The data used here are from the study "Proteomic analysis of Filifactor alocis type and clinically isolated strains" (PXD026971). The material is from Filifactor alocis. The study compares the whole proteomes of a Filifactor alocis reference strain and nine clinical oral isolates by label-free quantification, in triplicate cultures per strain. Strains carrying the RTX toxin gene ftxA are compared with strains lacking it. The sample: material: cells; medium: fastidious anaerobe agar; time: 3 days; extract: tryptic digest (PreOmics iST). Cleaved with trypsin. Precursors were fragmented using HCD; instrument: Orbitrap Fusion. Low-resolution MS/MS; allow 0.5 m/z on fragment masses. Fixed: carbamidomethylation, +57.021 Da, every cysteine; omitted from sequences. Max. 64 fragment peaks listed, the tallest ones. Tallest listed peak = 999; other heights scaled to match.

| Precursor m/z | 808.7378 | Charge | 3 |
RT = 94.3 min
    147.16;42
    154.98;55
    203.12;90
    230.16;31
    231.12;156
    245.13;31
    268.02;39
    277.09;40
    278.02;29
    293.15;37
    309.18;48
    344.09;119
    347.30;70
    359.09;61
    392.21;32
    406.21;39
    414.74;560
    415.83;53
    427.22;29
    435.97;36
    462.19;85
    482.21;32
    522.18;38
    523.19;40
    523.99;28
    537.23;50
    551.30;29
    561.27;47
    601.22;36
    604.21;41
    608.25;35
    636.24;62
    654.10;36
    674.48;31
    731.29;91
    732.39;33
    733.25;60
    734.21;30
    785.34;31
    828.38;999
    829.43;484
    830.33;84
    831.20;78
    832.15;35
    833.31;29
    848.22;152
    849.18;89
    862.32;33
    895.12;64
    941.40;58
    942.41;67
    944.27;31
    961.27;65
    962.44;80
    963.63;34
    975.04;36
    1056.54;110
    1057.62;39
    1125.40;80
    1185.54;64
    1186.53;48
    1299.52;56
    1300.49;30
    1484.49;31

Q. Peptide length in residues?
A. 21 residues long.

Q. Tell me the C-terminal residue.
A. Lysine, written K.

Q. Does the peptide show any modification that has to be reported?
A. Modifications to report: none.

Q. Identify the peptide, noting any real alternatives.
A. VMIYEPTQYNEDIPGIVDSLK
Confidence: very strong
Alternative assignments: none found

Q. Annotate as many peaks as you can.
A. {"828.38": "y8", "414.74": "y8^2", "829.43": "y8 isotope", "231.12": "b2", "344.09": "b3", "1056.54": "y10", "731.29": "y7", "203.12": "a2", "462.19": "y4", "1125.40": "b9", "962.44": "b8", "1185.54": "y11", "636.24": "b5", "733.25": "b6", "941.40": "y9", "1299.52": "y12", "1186.53": "y11 isotope", "561.27": "y5", "147.16": "y1", "1057.62": "y10 isotope", "608.25": "a5", "963.63": "b8 isotope", "732.39": "y7 isotope", "944.27": "b8-18", "1300.49": "y12 isotope", "734.21": "b6 isotope"}

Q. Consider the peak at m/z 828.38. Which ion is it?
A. The m/z 828.38 peak is y8, meaning the last 8 residues (PGIVDSLK), charge 1+.

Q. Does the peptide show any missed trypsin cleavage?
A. Zero.

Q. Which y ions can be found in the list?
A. y1, y4, y5, y7, y8, y9, y10, y11 and y12.

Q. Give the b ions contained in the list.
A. b2, b3, b5, b6, b8 and b9.